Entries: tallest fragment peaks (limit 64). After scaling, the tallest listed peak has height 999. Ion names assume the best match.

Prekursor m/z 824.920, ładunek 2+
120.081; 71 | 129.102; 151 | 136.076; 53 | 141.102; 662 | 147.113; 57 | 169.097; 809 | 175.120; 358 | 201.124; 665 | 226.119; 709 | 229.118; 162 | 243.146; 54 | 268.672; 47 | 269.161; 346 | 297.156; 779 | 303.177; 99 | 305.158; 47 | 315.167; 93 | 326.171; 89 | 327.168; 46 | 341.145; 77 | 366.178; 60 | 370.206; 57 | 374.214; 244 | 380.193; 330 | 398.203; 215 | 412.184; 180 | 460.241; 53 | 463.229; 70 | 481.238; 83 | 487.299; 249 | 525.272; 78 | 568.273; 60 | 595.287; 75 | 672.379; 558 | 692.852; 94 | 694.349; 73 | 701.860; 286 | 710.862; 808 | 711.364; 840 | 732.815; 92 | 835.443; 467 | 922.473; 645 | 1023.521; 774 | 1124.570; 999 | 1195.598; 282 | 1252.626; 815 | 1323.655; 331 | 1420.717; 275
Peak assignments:
| m/z | ion |
|---|---|
| 175.120 | y1 +R |
| 303.177 | y2 +Q |
| 374.214 | y3 +A |
| 487.299 | y4 +L |
| 672.379 | y6 +GQ |
| 835.443 | y7 +Y |
| 922.473 | y8 +S |
| 1023.521 | y9 +T |
| 1124.570 | y10 +T |
| 1195.598 | y11 +A |
| 1252.626 | y12 +G |
| 1323.655 | y13 +A |
| 1420.717 | y14 +P |
| 710.862 | y14 2+ |
| 229.118 | b2 +DI |
| 326.171 | b3 +P |
| 525.272 | b6 +AGA |
| 701.860 | y14-H2O 2+ |
| 201.124 | a2 |
| 141.102 | internal PA-CO |
| 169.097 | internal PA |
| 226.119 | internal PAG |
| 297.156 | internal PAGA |
| 370.206 | internal GQLA |
| 398.203 | internal PAGAT |
| 136.076 | immonium Y |
| 711.364 | y14 2+ M+1 |
ID: DIPAGATTSYGQLAQR [0.99]
Mods: none
Elemental formula: C70H113N21O25
Explained intensity: 85%
Cleavages seen: 13 of 15
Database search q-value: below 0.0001
Taxon: Myxococcus xanthus
Measured neutral mass: 1647.825 Da
Residues whose order the peaks leave open: D1-I2, G11-Q12

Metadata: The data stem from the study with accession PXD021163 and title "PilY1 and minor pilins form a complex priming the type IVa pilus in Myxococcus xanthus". The sample under study is from Myxococcus xanthus DK 1622. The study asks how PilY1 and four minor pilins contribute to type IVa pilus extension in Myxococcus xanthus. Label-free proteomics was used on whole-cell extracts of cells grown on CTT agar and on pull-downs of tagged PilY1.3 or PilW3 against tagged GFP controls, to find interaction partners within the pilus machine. Digest: trypsin. The data come from Q Exactive.